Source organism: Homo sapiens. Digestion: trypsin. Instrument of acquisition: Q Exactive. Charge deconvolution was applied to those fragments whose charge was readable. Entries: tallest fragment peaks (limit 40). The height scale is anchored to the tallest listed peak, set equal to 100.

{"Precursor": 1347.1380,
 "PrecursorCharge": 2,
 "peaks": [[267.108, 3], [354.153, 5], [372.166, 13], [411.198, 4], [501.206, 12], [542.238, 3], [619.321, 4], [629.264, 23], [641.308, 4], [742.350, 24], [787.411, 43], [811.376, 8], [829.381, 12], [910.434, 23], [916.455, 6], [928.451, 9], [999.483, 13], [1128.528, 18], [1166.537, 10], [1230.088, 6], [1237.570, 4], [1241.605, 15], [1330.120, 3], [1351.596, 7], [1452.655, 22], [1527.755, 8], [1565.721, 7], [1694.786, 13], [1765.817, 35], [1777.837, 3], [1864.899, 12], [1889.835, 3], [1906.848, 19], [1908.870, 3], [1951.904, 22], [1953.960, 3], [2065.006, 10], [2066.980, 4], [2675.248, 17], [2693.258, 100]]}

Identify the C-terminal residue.
Lysine (K)

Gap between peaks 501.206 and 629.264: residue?
The separation is 128.058, consistent with glutamine (Q) at residue mass 128.059.

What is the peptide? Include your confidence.
AYHEQLSVAEITNACFEPANQMVK, probability 0.99

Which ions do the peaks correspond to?
y5 619.321 | y7 787.411 | y8 916.455 | y10 1166.537 | y11 1237.570 | y12 1351.596 | y13 1452.655 | y14 1565.721 | y15 1694.786 | y16 1765.817 | y17 1864.899 | y18 1951.904 | y19 2065.006 | y22^2+ 1230.088 | b3 372.166 | b4 501.206 | b5 629.264 | b6 742.350 | b7 829.381 | b8 928.451 | b9 999.483 | b10 1128.528 | b11 1241.605 | b14 1527.755 | b16 1777.837 | b17 1906.848 | b3-H2O 354.153 | b7-H2O 811.376 | b8-H2O 910.434 | b17-NH3 1889.835 | p 2693.258 | internal HE 267.108 | internal PANQ 411.198 | internal PANQM 542.238 | internal PANQMV 641.308

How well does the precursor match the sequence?
The m/z should be 1347.1385 in theory, so the error is -0.4 ppm.

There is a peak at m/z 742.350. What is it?
The peak at m/z 742.350 is assigned to b6, which represents the first 6 residues (AYHEQL), charge 1+.

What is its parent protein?
Tubulin alpha-1A chain (TUBA1A, Q71U36), residues 281 to 304 (shared; other genes: 4).

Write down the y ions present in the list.
y5, y7, y8, y10, y11, y12, y13, y14, y15, y16, y17, y18, y19 and y22.